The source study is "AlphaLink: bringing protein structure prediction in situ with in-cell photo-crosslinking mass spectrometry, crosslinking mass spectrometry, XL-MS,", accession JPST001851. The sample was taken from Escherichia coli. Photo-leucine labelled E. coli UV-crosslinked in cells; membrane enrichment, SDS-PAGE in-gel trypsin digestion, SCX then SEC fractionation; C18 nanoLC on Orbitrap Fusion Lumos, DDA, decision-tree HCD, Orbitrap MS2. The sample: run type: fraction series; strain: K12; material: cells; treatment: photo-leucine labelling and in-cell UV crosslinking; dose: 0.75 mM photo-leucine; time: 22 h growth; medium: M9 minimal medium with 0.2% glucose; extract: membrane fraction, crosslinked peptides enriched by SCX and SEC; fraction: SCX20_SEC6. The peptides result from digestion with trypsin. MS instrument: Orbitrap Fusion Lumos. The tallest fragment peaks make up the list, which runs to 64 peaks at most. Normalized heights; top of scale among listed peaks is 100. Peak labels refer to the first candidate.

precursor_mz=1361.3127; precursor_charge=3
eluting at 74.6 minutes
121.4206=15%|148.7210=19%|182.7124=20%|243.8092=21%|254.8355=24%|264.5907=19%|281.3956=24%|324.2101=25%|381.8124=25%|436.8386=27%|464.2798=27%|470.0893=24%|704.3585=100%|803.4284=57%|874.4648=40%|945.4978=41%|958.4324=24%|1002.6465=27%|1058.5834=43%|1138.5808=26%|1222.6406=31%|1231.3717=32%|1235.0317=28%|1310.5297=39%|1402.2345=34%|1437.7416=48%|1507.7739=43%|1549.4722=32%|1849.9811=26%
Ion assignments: 704.36 is y7 | 803.43 is y8 | 874.46 is y9 | 945.50 is y10 | 958.43 is b8 | 1058.58 is y11 | 1507.77 is y15 | 1849.98 is y18
Peptide: EDKEDEIVTEEANSNTEEGLTQLATNYIAAVGGTDNLK, 60%; anything else, 40%